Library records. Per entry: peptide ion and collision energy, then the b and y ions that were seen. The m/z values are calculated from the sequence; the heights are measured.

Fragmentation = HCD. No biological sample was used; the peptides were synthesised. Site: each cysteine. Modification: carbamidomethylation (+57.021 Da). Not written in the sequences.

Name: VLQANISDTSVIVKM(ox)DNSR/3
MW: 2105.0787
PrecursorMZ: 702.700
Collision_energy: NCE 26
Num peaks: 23
175.119 35 y1
213.160 256 b2
341.218 174 b3
376.194 23 y3
383.679 23 y6^2
412.255 70 b4
489.755 23 y8^2
526.298 46 b5
633.330 81 y11^2
638.256 35 y5
639.382 46 b6
690.843 139 y12^2
734.359 918 y13^2
766.351 35 y6
790.901 314 y14^2
847.923 581 y15^2
865.420 81 y7
883.441 999 y16^2
947.470 639 y17^2
978.504 35 y8
1004.012 58 y18^2
1164.604 35 y10
1467.711 58 y13

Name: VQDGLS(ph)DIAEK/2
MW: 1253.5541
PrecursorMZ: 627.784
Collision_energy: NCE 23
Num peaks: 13
147.113 100 y1
228.134 729 b2
276.155 60 y2
343.161 170 b3
347.193 130 y3
460.277 40 y4
513.267 40 b5
578.250 330 y10^2
742.302 140 y6
855.386 30 y7
912.407 210 y8
1027.434 999 y9
1108.456 20 b10

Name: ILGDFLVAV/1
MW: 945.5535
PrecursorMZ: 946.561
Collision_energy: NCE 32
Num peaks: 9
189.123 50 y2
227.175 190 b2
284.197 110 b3
288.192 10 y3
399.224 340 b4
546.292 999 b5
659.376 270 b6
758.445 60 b7
829.482 30 b8

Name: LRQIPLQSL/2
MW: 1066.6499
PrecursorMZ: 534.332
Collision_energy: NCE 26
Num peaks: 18
132.102 120 y1
219.134 649 y2
256.171 20 b4^2
270.192 30 b2
304.698 210 b5^2
347.193 110 y3
361.240 70 b6^2
398.251 50 b3
425.269 210 b7^2
460.277 90 y4
468.785 260 b8^2
511.335 999 b4
557.329 480 y5
608.388 30 b5
721.472 579 b6
849.531 909 b7
936.562 100 b8
954.573 10 y8

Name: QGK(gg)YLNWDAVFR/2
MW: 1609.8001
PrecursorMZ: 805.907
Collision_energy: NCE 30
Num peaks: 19
175.119 170 y1
186.087 20 b2
322.187 270 y2
421.256 130 y3
428.225 210 b3
492.293 420 y4
591.289 30 b4
607.320 350 y5
704.373 40 b5
713.367 120 y10^2
741.878 60 y11^2
793.399 559 y6
907.442 999 y7
1004.495 20 b7
1020.526 749 y8
1183.589 709 y9
1190.559 20 b9
1425.727 50 y10
1482.749 20 y11

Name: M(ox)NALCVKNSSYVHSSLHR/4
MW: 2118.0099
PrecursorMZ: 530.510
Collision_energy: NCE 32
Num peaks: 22
175.119 300 y1
262.086 190 b2
312.178 50 y2
333.123 90 b3
368.696 549 y6^2
418.230 60 y7^2
472.244 70 y12^3
499.762 70 y8^2
505.267 60 y13^3
512.294 350 y4
543.278 200 y9^2
558.611 679 y14^3
586.794 180 y10^2
596.305 519 y15^3
599.326 999 y5
619.984 400 y16^3
643.815 599 y11^2
657.999 240 y17^3
707.863 340 y12^2
736.385 599 y6
757.397 190 y13^2
837.412 90 y14^2

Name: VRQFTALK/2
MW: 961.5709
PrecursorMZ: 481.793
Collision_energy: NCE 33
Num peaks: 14
147.113 529 y1
256.177 70 b2
260.197 170 y2
316.679 70 b5^2
331.234 40 y3
352.198 30 b6^2
384.235 50 b3
432.282 20 y4
531.304 80 b4
632.352 240 b5
703.389 999 b6
707.409 30 y6
816.473 360 b7
863.510 10 y7

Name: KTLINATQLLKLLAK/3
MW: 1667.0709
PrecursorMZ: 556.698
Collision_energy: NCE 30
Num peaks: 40
147.113 426 y1
218.150 328 y2
230.150 131 b2
285.684 49 b5^2
286.710 33 y5^2
321.203 49 b6^2
331.234 147 y3
343.252 98 y6^2
371.727 98 b7^2
399.794 131 y7^2
435.756 66 b8^2
444.318 262 y4
456.318 131 b4
463.823 98 y8^2
492.298 49 b9^2
514.347 131 y9^2
548.840 33 b10^2
549.866 131 y10^2
570.361 131 b5
572.413 410 y5
606.887 508 y11^2
612.887 33 b11^2
641.398 246 b6
663.429 492 y12^2
669.429 197 b12^2
685.497 475 y6
719.971 688 y13^2
725.971 98 b13^2
742.446 131 b7
761.490 229 b14^2
770.495 999 y14^2
798.581 393 y7
870.504 197 b8
926.640 213 y8
983.588 98 b9
1027.687 115 y9
1096.672 98 b10
1098.724 66 y10
1212.767 98 y11
1325.851 33 y12

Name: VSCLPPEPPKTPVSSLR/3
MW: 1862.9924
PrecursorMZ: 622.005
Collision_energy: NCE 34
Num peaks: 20
175.119 70 y1
187.108 50 b2
329.698 30 y6^2
347.138 70 b3
460.222 10 b4
462.267 30 y4
492.795 40 y9^2
541.322 450 y10^2
561.336 10 y5
654.370 90 y12^2
658.388 120 y6
702.896 999 y13^2
759.436 80 y7
882.969 20 y16^2
887.531 10 y8
984.584 60 y9
1081.636 200 y10
1210.679 30 y11
1307.732 60 y12
1404.785 20 y13

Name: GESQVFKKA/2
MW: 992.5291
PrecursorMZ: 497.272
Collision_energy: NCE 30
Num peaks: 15
187.071 939 b2
218.150 440 y2
274.103 140 b3
346.245 260 y3
360.724 60 y6^2
402.162 110 b4
404.240 999 y7^2
452.748 40 b8^2
468.761 120 y8^2
493.313 390 y4
501.230 120 b5
592.382 430 y5
648.299 80 b6
720.440 150 y6
807.472 480 y7

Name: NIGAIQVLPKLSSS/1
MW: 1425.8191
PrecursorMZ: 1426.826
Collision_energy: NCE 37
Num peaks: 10
193.082 40 y2
228.134 839 b2
285.156 599 b3
356.193 999 b4
469.277 350 b5
521.293 70 y5
597.336 110 b6
618.346 380 y6
696.404 80 b7
731.430 70 y7